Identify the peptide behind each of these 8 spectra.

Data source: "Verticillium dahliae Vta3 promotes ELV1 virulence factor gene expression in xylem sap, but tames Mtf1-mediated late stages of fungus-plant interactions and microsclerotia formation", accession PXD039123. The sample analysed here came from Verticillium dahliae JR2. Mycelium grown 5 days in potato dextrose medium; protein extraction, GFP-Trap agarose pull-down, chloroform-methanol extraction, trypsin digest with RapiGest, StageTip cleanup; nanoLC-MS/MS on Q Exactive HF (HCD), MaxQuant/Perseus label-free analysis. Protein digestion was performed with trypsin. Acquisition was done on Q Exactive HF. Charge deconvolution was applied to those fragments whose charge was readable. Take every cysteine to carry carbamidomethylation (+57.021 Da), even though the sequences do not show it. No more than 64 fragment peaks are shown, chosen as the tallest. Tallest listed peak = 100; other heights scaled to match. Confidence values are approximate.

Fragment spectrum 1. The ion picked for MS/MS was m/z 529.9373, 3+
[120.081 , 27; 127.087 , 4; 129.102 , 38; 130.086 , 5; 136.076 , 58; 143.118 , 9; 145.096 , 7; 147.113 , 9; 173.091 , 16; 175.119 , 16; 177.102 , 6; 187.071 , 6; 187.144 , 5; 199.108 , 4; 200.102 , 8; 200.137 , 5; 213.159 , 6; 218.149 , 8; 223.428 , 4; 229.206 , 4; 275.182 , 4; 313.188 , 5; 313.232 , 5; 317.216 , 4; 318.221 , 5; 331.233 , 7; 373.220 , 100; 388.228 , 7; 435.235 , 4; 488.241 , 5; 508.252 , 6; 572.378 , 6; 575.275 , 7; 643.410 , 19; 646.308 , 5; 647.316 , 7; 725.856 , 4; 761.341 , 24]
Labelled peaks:
175.119: y_1 +R
373.220: y_3 +PT
488.241: y_4 +D
575.275: y_5 +S
646.308: y_6 +A
761.341: y_7 +D
173.091: b_2 +AT
145.096: a_2
200.102: int. AGA
313.188: int. AAVA
Best candidate: ATTAGAAVALDASDPTR
Estimated probability: 0.90
Molecular formula: C65H110N20O26 | Source protein: Eukaryotic translation initiation factor 3 subunit J (HCR1, A0A2J8DPJ3)

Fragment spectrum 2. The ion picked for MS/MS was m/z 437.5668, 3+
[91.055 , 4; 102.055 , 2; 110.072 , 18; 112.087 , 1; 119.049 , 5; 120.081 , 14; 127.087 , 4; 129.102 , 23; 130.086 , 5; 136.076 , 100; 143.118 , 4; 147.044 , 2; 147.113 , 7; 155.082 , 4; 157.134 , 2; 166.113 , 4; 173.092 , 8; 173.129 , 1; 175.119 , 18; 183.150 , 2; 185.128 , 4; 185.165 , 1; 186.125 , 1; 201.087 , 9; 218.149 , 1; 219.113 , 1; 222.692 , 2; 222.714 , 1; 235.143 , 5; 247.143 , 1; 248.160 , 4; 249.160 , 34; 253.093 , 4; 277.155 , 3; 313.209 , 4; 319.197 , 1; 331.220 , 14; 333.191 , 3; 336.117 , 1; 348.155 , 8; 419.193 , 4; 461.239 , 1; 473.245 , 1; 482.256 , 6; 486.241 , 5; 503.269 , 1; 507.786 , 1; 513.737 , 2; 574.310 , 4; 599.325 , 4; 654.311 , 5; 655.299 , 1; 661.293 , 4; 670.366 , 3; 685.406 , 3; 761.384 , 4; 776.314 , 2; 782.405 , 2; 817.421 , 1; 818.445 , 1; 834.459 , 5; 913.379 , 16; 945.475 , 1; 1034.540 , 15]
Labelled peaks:
175.119: y_1 +R
331.220: y_2 +R
166.113: y_2 2+
503.269: y_4 +GD
834.459: y_7 +FAI
482.256: y_8 2+ +E
1034.540: y_9 +A
574.310: y_10 2+ +L
277.155: b_2 +YL
313.209: y_2-H2O
486.241: y_4-NH3
599.325: y_5-NH3
670.366: y_6-NH3
473.245: y_8-H2O 2+
249.160: a_2
157.134: int. LA-CO
173.092: int. AE-CO
185.128: int. LA
201.087: int. AE
219.113: int. FA
348.155: int. AEF
419.193: int. AEFA
461.239: int. LAEF
102.055: immonium E
112.087: immonium R-NH3
120.081: immonium F
136.076: immonium Y
Best candidate: YLAEFAIGDRR
Estimated probability: 0.99
Molecular formula: C59H91N17O17 | Source protein: 14-3-3 domain-containing protein (BJF96_g4740, A0A444S428)

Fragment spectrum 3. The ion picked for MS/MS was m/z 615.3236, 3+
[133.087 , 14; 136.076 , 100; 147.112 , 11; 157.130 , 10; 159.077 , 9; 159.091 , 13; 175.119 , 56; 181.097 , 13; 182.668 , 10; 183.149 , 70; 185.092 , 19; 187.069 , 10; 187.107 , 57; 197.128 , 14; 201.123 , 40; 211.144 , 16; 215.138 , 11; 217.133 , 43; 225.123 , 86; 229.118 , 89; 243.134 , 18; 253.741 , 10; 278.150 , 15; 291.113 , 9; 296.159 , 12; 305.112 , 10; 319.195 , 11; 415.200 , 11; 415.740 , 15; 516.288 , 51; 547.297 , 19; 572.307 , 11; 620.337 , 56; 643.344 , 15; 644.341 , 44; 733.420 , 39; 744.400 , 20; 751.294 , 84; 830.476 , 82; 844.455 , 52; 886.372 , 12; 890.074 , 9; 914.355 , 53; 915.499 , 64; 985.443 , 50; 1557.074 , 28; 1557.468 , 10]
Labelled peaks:
175.119: y_1 +R
516.288: y_4 +NNI
644.341: y_5 +Q
844.455: y_7 +SL
915.499: y_8 +A
572.307: y_15 3+
243.134: b_2 +[Acetyl]-SL
225.123: b_2-H2O
215.138: a_2
278.150: int. PPT-H2O
296.159: int. PPT
643.344: int. PPTYLA
136.076: immonium Y
Best candidate: [Acetyl]-SLDPPTYLASLQNNIR
Estimated probability: 0.90
Molecular formula: C81H130N22O27

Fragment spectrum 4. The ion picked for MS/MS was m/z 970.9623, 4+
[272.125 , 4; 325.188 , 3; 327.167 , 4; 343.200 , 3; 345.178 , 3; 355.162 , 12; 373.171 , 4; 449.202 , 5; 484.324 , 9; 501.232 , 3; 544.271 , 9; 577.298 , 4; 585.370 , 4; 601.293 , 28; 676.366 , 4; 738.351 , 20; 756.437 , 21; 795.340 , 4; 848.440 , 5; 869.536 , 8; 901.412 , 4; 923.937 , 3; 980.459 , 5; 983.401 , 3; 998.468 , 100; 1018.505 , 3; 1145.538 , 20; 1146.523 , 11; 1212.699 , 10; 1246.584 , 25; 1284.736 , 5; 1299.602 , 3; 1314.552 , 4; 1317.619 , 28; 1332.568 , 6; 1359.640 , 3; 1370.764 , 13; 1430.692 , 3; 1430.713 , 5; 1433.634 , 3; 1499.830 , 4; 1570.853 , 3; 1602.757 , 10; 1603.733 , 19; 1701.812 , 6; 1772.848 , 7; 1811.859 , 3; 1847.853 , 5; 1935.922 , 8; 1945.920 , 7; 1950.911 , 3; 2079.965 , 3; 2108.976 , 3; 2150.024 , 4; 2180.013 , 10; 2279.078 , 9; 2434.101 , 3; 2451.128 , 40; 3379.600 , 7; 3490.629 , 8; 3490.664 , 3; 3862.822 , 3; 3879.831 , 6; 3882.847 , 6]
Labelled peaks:
544.271: y_6
601.293: y_7 +G
738.351: y_8 +H
901.412: y_9 +Y
998.468: y_10 +P
1145.538: y_11 +F
1246.584: y_12 +T
1317.619: y_13 +A
1430.713: y_14 +I
1602.757: y_16 +GD
1701.812: y_17 +V
1772.848: y_18 +A
1935.922: y_19 +Y
2150.024: y_21 +DV
373.171: b_4
501.232: b_5 +Q
983.401: b_9
1332.568: b_12 +YSV
1433.634: b_13 +T
1603.733: b_15 +GL
923.937: b_17 2+ +KD
1945.920: b_18 +V
2108.976: b_19 +Y
2180.013: b_20 +A
2279.078: b_21 +V
2451.128: b_23 +GD
980.459: y_10-H2O
1299.602: y_13-H2O
3490.664: y_33-H2O
355.162: b_4-H2O
1314.552: b_12-H2O
2434.101: b_23-NH3
1359.640: b_26-H2O 2+
345.178: a_4
272.125: int. VGD
325.188: int. IQT-H2O
343.200: int. IQT
449.202: int. DVYA
Best candidate: DGSIQTDEHYSVTGLKDVYAVGDIATFPYHGPGGEGK
Estimated probability: 0.99
Molecular formula: C172H254N44O59

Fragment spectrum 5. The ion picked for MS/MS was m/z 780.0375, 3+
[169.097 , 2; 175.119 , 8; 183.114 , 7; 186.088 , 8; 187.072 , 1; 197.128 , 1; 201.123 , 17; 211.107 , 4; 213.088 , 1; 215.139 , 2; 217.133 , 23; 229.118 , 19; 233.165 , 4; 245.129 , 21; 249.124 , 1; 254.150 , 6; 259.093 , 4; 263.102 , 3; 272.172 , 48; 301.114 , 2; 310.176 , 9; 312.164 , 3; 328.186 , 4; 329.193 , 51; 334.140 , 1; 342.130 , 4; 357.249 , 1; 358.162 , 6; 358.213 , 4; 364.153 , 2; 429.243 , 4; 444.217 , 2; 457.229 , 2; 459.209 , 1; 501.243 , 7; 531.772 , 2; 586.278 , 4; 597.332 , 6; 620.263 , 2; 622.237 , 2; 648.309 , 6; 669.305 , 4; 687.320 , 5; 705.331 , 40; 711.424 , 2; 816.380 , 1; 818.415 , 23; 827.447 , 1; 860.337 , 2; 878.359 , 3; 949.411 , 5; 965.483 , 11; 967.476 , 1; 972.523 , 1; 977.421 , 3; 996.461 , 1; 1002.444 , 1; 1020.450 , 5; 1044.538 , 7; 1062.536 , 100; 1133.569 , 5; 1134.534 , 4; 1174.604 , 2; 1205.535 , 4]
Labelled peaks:
175.119: y_1 +R
272.172: y_2 +P
329.193: y_3 +G
444.217: y_4 +D
501.243: y_5 +G
648.309: y_6 +F
705.331: y_7 +G
818.415: y_8 +L
965.483: y_9 +F
1062.536: y_10 +P
531.772: y_10 2+
1133.569: y_11 +A
229.118: b_2 +EV
328.186: b_3 +V
457.229: b_4 +E
586.278: b_5 +E
687.320: b_6 +T
949.411: b_8 +FD
1020.450: b_9 +A
1205.535: b_11 +NA
312.164: y_3-NH3
211.107: b_2-H2O
310.176: b_3-H2O
669.305: b_6-H2O
816.380: b_7-H2O
1002.444: b_9-H2O
201.123: a_2
169.097: int. AP
186.088: int. AN
187.072: int. DA
217.133: int. PF-CO
245.129: int. PF
249.124: int. TF
259.093: int. EE
263.102: int. FD
301.114: int. DAN
334.140: int. FDA
358.162: int. VEE
358.213: int. PFL
364.153: int. TFD
459.209: int. VEET
Best candidate: EVVEETFDANAAPFLGFGDGPR
Estimated probability: 0.99
Molecular formula: C105H152N26O35

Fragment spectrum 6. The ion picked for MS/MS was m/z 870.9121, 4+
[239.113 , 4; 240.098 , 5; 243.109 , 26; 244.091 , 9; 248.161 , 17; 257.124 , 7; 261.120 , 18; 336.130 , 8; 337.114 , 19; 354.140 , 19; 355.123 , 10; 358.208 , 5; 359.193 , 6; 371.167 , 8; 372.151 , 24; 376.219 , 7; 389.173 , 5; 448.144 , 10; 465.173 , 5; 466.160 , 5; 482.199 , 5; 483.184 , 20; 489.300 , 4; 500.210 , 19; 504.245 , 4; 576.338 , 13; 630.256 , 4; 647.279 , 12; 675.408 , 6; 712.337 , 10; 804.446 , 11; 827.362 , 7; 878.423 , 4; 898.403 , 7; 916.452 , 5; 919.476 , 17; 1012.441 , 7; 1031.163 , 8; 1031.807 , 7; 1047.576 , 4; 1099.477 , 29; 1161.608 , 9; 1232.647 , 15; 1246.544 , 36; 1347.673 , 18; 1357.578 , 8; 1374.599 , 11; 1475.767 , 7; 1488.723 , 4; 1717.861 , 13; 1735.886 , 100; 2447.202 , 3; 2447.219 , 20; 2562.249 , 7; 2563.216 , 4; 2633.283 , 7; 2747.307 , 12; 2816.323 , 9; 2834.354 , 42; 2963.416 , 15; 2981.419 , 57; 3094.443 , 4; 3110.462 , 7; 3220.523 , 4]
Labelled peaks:
248.161: y_2 +TK
376.219: y_3 +Q
489.300: y_4 +L
576.338: y_5 +S
675.408: y_6 +V
804.446: y_7 +E
919.476: y_8 +D
1047.576: y_9 +K
1161.608: y_10 +N
1232.647: y_11 +A
1347.673: y_12 +D
1475.767: y_13 +K
1735.886: y_15 +PY
2447.219: y_22
2562.249: y_23 +D
2633.283: y_24 +A
878.423: y_24 3+
2747.307: y_25 +N
916.452: y_25 3+
2834.354: y_26 +S
2981.419: y_27 +F
244.091: b_2 +[Acetyl]-SN
372.151: b_3 +Q
500.210: b_4 +Q
647.279: b_5 +F
358.208: y_3-H2O
359.193: y_3-NH3
1717.861: y_15-H2O
2816.323: y_26-H2O
2963.416: y_27-H2O
3220.523: y_29-NH3
354.140: b_3-H2O
355.123: b_3-NH3
482.199: b_4-H2O
483.184: b_4-NH3
630.256: b_5-NH3
243.109: int. NQ
257.124: int. QQ
371.167: int. NQQ
504.245: int. DPYK
Best candidate: [Acetyl]-SNQQFSNADTGNRPADPYKDANKDEVSLQTK
Estimated probability: 0.99
Molecular formula: C145H226N44O56 | Source protein: General stress protein FMN-binding split barrel domain-containing protein (BJF96_g3520, A0A2J8C8N8)

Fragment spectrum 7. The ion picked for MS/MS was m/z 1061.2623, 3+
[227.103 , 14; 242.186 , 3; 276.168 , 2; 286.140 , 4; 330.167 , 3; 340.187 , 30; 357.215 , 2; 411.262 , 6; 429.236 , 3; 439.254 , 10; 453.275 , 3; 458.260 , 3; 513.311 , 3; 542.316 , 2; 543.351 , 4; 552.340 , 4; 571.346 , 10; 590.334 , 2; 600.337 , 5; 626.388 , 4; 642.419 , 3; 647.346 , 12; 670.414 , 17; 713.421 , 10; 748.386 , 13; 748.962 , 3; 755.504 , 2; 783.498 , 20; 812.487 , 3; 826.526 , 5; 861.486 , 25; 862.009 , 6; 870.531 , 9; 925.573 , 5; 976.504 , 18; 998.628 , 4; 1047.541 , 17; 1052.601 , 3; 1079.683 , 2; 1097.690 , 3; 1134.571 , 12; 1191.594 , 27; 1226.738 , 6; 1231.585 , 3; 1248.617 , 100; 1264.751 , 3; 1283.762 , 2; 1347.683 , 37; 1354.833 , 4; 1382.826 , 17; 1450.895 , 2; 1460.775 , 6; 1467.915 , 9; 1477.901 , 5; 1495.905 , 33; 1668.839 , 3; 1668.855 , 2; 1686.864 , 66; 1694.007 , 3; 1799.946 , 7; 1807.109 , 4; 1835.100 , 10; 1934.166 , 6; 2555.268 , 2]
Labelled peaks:
276.168: y_2 +TR
590.334: y_5 +SNL
647.346: y_6 +G
748.386: y_7 +T
861.486: y_8 +L
976.504: y_9 +D
1047.541: y_10 +A
1134.571: y_11 +S
1191.594: y_12 +G
1248.617: y_13 +G
1347.683: y_14 +V
1460.775: y_15 +L
1686.864: y_17 +PE
1799.946: y_18 +L
242.186: b_2 +KL
458.260: b_4 +SE
571.346: b_5 +I
670.414: b_6 +V
783.498: b_7 +L
870.531: b_8 +S
998.628: b_9 +K
1097.690: b_10 +V
1226.738: b_11 +E
1283.762: b_12 +G
1382.826: b_13 +V
1495.905: b_14 +L
1835.100: b_17 +PEL
1934.166: b_18 +V
1231.585: y_13-NH3
1668.855: y_17-H2O
1079.683: b_10-H2O
1477.901: b_14-H2O
543.351: a_5
642.419: a_6
755.504: a_7
1354.833: a_13
1467.915: a_14
227.103: int. PE
286.140: int. VEG
330.167: int. LSE
340.187: int. LPE
357.215: int. KVE
429.236: int. SEIV
439.254: int. VLPE
Best candidate: KLSEIVLSKVEGVLPELVGGSADLTGSNLTR
Estimated probability: 0.99
Molecular formula: C139H241N37O47 | Source protein: Transketolase (BJF96_g2608, A0A2J8FS45)

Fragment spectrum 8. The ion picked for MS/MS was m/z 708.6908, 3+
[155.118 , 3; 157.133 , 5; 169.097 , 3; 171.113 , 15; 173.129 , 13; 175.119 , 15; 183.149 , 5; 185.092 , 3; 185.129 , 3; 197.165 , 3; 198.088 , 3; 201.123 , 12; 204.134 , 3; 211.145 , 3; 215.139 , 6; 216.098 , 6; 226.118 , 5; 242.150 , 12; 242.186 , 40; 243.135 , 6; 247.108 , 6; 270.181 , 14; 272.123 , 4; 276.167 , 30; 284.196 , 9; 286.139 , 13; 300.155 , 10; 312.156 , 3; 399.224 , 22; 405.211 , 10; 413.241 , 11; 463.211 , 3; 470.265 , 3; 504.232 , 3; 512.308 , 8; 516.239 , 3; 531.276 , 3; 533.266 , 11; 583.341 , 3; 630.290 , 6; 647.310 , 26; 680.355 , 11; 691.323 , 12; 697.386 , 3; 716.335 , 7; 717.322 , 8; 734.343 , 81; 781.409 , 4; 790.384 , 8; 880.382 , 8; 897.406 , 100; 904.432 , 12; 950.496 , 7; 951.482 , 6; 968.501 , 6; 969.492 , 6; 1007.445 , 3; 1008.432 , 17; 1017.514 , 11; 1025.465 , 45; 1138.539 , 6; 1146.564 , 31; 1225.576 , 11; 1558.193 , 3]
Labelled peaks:
175.119: y_1 +R
276.167: y_2 +T
405.211: y_3 +E
533.266: y_4 +Q
647.310: y_5 +N
734.343: y_6 +S
897.406: y_7 +Y
1025.465: y_8 +Q
1138.539: y_9 +L
1225.576: y_10 +S
171.113: b_2 +LG
284.196: b_3 +I
413.241: b_4 +E
512.308: b_5 +V
583.341: b_6 +A
697.386: b_7 +N
516.239: y_4-NH3
630.290: y_5-NH3
716.335: y_6-H2O
717.322: y_6-NH3
880.382: y_7-NH3
1007.445: y_8-H2O
1008.432: y_8-NH3
504.232: y_8-H2O 2+
680.355: b_7-NH3
781.409: b_8-NH3
968.501: b_10-H2O
969.492: b_10-NH3
173.129: int. SL-CO
198.088: int. NT-H2O
201.123: int. SL
215.139: int. IE-CO
216.098: int. NT
242.150: int. LQ
243.135: int. IE
300.155: int. GIE
399.224: int. GIEV
Best candidate: LGIEVANTTSLQYSNQETR
Estimated probability: 0.99
Molecular formula: C89H146N26O34